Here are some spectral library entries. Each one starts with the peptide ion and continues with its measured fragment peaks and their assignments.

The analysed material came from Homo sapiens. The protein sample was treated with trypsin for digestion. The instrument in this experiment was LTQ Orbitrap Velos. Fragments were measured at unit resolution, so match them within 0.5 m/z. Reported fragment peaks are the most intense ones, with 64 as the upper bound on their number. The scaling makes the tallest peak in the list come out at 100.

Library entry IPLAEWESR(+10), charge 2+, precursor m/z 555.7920
181.1 1
183.1 3 a2
185.1 2 y1
211.1 5 b2
256.1 1
268.1 2
272.1 7 y2
282.1 3
298.1 3
324.2 3 b3
328.2 2
354.2 2
355.2 2
367.3 3 a4
377.2 2 b4-H2O
395.3 3 b4
401.2 3 y3
411.2 2
442.3 3
450.5 4
468.6 4
498.0 19
499.3 100 y8++
537.3 28
538.3 22
546.0 45
546.7 19 parent-H2O++
547.4 9
587.3 9 y4
645.5 4
646.4 7
647.5 3
650.5 4
651.6 3
652.5 3
662.5 3
694.4 5
702.6 4
716.3 14 y5
717.4 4 y5 13C
719.4 4
724.5 4
725.5 9
726.4 6
775.1 3
776.0 2
783.4 3
786.4 2
787.3 16 y6
788.3 4 y6 13C
839.4 6 b7
840.3 2 b7 13C
841.4 2
896.4 2
897.4 2
898.4 3 a8
899.4 2
900.4 15 y7
901.3 3 y7 13C
923.4 3
924.5 2
995.5 2
997.4 7 y8
998.4 2 y8 13C
Match probability: 0.99